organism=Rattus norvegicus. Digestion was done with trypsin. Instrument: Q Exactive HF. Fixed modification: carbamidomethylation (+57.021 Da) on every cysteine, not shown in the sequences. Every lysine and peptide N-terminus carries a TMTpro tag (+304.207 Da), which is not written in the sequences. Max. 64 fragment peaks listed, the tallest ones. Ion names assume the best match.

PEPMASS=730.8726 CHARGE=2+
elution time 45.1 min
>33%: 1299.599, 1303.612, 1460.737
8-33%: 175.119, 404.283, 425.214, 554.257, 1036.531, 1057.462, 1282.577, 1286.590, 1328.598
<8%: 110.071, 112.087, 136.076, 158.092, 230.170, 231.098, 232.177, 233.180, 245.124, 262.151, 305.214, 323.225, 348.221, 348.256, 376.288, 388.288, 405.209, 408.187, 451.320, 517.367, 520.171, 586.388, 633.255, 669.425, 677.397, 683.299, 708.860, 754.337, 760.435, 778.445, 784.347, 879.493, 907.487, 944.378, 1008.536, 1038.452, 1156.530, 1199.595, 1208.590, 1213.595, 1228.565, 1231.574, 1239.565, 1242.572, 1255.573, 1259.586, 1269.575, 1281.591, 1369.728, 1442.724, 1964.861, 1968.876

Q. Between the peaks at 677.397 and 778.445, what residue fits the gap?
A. For a gap of 101.048, the match is threonine (T), with residue mass 101.048.

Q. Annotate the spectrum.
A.
112.087 → immonium R-NH3
136.076 → immonium Y
158.092 → y1-NH3
175.119 → y1
245.124 → y2-NH3
262.151 → y2
305.214 → cleaved tag
376.288 → a1
404.283 → b1
408.187 → y3-NH3
425.214 → y3
517.367 → b2
520.171 → internal CTEE
554.257 → y4
677.397 → b3
683.299 → y5
760.435 → b4-H2O
778.445 → b4
784.347 → y6
879.493 → a5
907.487 → b5
944.378 → y7
1008.536 → a6
1036.531 → b6
1057.462 → y8
1199.595 → b7
1460.737 → precursor

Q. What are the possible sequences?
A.
- VLCTEEYSR: 99%